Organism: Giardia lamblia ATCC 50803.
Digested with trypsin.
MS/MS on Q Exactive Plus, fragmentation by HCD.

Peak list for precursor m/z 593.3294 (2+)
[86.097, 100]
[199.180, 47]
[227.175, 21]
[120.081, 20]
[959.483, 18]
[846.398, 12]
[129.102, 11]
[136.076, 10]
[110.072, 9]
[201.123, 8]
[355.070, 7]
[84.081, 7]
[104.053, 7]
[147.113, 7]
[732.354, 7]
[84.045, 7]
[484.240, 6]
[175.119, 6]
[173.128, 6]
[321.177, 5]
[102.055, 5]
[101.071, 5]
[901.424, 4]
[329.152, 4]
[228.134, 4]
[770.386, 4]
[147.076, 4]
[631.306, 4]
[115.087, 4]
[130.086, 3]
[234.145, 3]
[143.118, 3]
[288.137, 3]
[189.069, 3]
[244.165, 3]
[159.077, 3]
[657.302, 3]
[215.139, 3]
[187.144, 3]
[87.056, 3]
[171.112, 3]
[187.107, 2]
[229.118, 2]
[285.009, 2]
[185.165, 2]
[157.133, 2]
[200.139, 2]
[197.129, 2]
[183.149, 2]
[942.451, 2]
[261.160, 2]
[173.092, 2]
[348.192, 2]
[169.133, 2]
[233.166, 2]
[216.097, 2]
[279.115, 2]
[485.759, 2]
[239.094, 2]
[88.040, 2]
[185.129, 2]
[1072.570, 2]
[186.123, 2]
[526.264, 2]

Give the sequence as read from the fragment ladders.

At charge 2+, a precursor m/z of 593.3294 gives a neutral mass of 1184.644 Da.

Take water plus a proton (19.018) as the start and read the y series from the C-terminus:
y1 147.113: +128.095 = K
y2 234.145: +87.032 = S
y3 321.177: +87.032 = S
y4 484.240: +163.063 = Y
y5 631.306: +147.066 = F
y6 732.354: +101.048 = T
y7 846.398: +114.044 = N
y8 959.483: +113.085 = L/I
y9 1072.570: +113.087 = L/I
Subtracting the last y ion from MH+: 113.08 = L/I

The spectrum is assigned to LIINTFYSSK, calculated mass 1184.644 Da. Telling L from I takes more than these masses.

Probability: 99%
Fragment assignments: imm(K-17) 84.081, imm(L/I) 86.097, imm(N) 87.056, imm(F) 120.081, y1-18 129.102, y1-17 130.086, imm(Y) 136.076, y1 147.113, a2 199.180, internal IN-28 200.139, internal NT 216.097, b2 227.175, internal IN 228.134, y2 234.145, y3 321.177, y4 484.240, y5 631.306, y6 732.354, y7 846.398, y8-17 942.451, y8 959.483, y9 1072.570